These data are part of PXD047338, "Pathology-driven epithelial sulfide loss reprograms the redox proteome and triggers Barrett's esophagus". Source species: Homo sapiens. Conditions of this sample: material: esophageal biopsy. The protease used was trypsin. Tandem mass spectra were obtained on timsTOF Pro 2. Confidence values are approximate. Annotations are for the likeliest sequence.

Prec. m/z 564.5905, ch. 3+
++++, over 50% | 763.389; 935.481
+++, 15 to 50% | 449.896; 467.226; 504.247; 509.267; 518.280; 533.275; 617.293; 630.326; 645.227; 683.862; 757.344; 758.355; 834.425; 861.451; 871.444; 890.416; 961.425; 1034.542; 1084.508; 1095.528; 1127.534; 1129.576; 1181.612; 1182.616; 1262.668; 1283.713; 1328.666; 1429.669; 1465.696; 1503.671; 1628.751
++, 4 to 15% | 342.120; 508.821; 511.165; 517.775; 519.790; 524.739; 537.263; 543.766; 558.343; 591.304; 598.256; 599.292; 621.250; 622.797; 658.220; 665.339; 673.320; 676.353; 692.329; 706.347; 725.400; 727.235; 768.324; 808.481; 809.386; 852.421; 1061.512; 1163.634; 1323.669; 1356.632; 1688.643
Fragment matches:
y6: 676.353
y7: 763.389
y8: 834.425
y9: 935.481
y10: 1034.542
y10++: 517.775
y11: 1181.612
y11++: 591.304
y12: 1328.666
y13: 1429.669
b5: 658.220
y10-NH3++: 509.267
y13-H2O++: 706.347
b11-H2O++: 621.250
ID: DM[Oxidation]TM[Oxidation]FVTASKDNTAK (confidence 99%)
Elemental formula: C69H114N18O27S2
Calculated monoisotopic mass: 1690.7542 Da
Precursor error: -2.7 ppm
Bond coverage: 8 of 14
Protein: Eukaryotic translation initiation factor 3 subunit I (EIF3I, Q13347)
Residues whose order the peaks leave open: D1-M2, K10-K15